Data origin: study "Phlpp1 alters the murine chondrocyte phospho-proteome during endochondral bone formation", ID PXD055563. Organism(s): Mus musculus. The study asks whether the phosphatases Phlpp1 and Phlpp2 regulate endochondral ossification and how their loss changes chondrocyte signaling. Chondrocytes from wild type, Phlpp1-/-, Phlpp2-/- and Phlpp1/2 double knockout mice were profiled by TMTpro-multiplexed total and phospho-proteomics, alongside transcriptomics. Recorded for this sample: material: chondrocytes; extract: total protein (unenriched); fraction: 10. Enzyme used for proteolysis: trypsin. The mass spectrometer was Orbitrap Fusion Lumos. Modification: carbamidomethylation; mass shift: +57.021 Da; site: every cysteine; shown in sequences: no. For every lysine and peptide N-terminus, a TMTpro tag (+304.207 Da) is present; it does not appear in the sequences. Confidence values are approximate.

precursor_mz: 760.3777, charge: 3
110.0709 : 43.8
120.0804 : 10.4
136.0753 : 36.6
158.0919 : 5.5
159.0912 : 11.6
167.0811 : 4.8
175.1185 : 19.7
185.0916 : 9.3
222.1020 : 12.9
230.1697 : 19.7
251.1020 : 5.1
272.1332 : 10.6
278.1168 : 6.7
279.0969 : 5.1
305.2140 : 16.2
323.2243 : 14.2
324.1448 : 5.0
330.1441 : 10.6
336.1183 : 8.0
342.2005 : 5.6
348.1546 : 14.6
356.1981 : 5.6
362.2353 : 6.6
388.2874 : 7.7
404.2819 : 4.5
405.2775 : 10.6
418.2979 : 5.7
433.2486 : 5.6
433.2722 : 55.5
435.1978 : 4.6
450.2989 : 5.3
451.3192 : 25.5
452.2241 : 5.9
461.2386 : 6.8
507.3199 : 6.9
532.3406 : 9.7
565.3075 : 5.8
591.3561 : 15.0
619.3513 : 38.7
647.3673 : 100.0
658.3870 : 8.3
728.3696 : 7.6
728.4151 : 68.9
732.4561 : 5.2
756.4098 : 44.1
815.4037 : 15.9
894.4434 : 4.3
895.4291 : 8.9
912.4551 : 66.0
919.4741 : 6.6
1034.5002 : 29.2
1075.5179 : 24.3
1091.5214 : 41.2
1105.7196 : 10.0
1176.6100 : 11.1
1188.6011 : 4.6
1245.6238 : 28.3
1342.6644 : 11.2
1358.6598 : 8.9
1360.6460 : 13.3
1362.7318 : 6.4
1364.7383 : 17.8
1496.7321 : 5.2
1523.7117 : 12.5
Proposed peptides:
1. QWHYDGLYPSYLYNR: firm
Chemical formula: C102[13C]7H148N24[15N]2O28 | Calculated monoisotopic mass: 2278.1132 Da | Share of listed intensity explained: 68% | Protein: Unique cartilage matrix-associated protein (Ucma, Q14BU0) | Protein's organism: Mus musculus | Measured neutral mass: 2278.111 Da | Residues whose order the peaks leave open: Y13-N14
Annotated peaks:
| m/z | ion |
|---|---|
| 110.0709 | Imm-H |
| 136.0753 | Imm-Y |
| 158.0919 | y1-NH3 |
| 159.0912 | Imm-W |
| 167.0811 | internal-PS-H2O |
| 175.1185 | y1 |
| 185.0916 | internal-PS |
| 251.1020 | internal-SY |
| 272.1332 | y2-NH3 |
| 279.0969 | internal-YD |
| 305.2140 | whole tag |
| 324.1448 | internal-WH |
| 330.1441 | internal-YPS-H2O |
| 336.1183 | internal-YDG |
| 348.1546 | internal-YPS |
| 405.2775 | a1 |
| 433.2722 | b1 |
| 435.1978 | y3-NH3 |
| 452.2241 | y3 |
| 461.2386 | internal-LYPS |
| 565.3075 | y4 |
| 591.3561 | a2 |
| 619.3513 | b2 |
| 728.3696 | y5 |
| 728.4151 | a3 |
| 756.4098 | b3 |
| 815.4037 | y6 |
| 894.4434 | y7-H2O |
| 895.4291 | y7-NH3 |
| 912.4551 | y7 |
| 919.4741 | b4 |
| 1034.5002 | b5 |
| 1075.5179 | y8 |
| 1091.5214 | b6 |
| 1188.6011 | y9 |
| 1245.6238 | y10 |
| 1360.6460 | y11 |
| 1523.7117 | y12 |